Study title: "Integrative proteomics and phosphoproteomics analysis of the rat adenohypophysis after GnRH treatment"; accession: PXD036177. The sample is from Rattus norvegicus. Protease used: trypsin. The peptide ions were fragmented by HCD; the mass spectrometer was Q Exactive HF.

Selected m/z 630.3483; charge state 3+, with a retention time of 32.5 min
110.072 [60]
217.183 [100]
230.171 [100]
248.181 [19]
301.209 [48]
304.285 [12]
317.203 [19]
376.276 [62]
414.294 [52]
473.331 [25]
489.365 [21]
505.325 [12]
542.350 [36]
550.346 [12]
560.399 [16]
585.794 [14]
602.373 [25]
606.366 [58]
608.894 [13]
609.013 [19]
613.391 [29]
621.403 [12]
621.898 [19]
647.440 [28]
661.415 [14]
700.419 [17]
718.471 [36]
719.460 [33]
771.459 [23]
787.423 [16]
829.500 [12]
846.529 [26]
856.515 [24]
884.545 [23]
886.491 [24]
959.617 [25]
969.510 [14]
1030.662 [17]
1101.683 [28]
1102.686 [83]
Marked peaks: 376.276 is y1, 505.325 is y2, 606.366 is y3, 719.460 is y4, 856.515 is y5, 787.423 is b5, 886.491 is b6, 585.794 is b8++, 317.203 is a1, 609.013 is precursor-CH4SO+++, 110.072 is imm(H), 230.171 is intact tag
Best candidate: [+229.1629]-DLQSNVM[+15.9949]HLTEK[+229.1629] (confident, 99%)
Calculated mass: 1888.0130 Da; Precursor mass error: +5.3 ppm; Matched intensity: 36%; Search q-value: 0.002; Protein match: ATP-dependent 6-phosphofructokinase, platelet type (Pfkp, P47860); Protein positions: 614-625; Residues whose order the peaks leave open: D1-N5